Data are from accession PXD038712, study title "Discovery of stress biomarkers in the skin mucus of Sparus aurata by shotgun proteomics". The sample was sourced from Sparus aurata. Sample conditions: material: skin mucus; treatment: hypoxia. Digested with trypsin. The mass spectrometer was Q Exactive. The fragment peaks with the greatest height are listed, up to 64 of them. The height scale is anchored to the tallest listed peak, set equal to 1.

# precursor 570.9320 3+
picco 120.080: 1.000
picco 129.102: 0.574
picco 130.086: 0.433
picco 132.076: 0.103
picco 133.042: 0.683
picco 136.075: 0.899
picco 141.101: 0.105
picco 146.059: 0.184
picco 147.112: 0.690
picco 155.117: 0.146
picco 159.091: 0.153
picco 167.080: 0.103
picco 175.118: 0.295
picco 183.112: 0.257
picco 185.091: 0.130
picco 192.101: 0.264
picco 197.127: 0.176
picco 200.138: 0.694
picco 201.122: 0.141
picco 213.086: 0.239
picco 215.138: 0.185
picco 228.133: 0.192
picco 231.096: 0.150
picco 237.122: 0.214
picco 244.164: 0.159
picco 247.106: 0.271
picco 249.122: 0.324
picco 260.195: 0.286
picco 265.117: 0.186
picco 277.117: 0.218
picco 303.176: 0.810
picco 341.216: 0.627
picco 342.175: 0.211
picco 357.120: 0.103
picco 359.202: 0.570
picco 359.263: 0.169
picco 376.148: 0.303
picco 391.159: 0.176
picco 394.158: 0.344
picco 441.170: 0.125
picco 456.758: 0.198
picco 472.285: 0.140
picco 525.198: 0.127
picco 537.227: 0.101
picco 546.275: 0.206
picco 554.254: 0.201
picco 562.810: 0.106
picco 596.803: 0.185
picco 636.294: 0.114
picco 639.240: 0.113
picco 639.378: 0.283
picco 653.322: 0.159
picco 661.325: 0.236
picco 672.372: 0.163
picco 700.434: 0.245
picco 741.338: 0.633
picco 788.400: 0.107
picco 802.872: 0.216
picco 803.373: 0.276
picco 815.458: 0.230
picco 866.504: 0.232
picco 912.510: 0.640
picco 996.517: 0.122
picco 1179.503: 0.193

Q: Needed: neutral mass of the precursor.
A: From (m/z − 1.00728) × 3 we get 1709.774 Da.

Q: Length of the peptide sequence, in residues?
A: Number of residues: 14.

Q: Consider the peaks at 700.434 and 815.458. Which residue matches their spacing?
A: The two peaks differ by 115.024; this matches aspartate (D), residue mass 115.027.

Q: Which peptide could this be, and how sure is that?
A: YTEMNC[Carbamidomethyl]PDNNLVIK, probability 0.99

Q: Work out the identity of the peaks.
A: 129.10 y1-H2O, 130.09 y1-NH3, 133.04 immonium C(cam), 136.08 immonium Y, 147.11 y1, 237.12 a2, 247.11 b2-H2O, 260.20 y2, 265.12 b2, 342.18 int NNL, 359.26 y3, 376.15 b3-H2O, 394.16 b3, 441.17 int PDNN, 456.76 y8^2, 525.20 b4, 554.25 int PDNNL, 639.24 b5, 653.32 int PDNNLV, 700.43 y6, 815.46 y7, 912.51 y8